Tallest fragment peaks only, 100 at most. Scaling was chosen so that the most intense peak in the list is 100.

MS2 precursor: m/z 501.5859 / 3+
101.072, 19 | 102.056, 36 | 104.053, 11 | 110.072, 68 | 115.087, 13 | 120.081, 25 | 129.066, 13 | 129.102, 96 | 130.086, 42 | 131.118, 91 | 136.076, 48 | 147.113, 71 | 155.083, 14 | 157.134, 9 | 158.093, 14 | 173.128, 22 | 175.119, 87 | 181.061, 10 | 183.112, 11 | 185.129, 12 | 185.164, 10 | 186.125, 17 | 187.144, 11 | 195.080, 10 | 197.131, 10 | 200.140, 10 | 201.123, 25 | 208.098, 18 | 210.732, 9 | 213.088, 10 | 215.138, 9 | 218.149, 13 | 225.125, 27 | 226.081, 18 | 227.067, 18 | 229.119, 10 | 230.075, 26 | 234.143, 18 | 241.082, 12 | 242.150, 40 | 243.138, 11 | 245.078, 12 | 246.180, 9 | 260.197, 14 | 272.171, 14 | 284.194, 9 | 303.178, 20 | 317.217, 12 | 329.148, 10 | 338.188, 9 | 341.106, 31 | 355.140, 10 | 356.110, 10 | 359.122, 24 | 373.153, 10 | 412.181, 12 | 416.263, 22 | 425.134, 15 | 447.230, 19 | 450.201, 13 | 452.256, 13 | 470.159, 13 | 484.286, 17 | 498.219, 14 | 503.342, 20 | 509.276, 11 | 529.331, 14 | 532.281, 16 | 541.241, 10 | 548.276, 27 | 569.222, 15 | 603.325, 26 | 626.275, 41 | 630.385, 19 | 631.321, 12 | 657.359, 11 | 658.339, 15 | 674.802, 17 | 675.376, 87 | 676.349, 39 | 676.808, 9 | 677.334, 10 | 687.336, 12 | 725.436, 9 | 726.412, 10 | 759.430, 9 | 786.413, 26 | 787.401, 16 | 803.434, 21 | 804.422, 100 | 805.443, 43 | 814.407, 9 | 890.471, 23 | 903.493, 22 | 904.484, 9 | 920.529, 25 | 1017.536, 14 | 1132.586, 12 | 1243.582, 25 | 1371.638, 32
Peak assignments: 147.113 y1 +K; 234.143 y2 +S; 675.376 y6; 338.188 y6++; 804.422 y7 +E; 903.493 y8 +V; 452.256 y8++; 1017.536 y9 +N; 509.276 y9++; 242.150 b2 +LQ; 129.102 y1-H2O; 130.086 y1-NH3; 657.359 y6-H2O; 786.413 y7-H2O; 787.401 y7-NH3; 1243.582 y11-H2O; 1371.638 y12-H2O; 225.125 b2-NH3; 329.148 DNV internal; 359.122 EDN internal; 101.072 Imm-Q; 102.056 Imm-E
Interpretation: LQEDNVEGDRLSK
ID confidence: 99%
Modified residues: none | Elemental formula: C61H103N19O25 | Theoretical neutral mass: 1501.7372 Da | Matched intensity: 34% | Backbone bonds with an ion: 7 of 12 | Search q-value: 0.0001 | Neutral mass: 1501.736 Da

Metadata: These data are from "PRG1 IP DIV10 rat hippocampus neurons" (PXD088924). Origin (species): Rattus norvegicus. Experimental condition: material: primary hippocampal neurons, immunoprecipitate; time: 10 days in vitro. The digesting enzyme was trypsin. Instrument | Q Exactive HF-X. Fragments with a clear isotope pattern were recalculated as singly charged ions.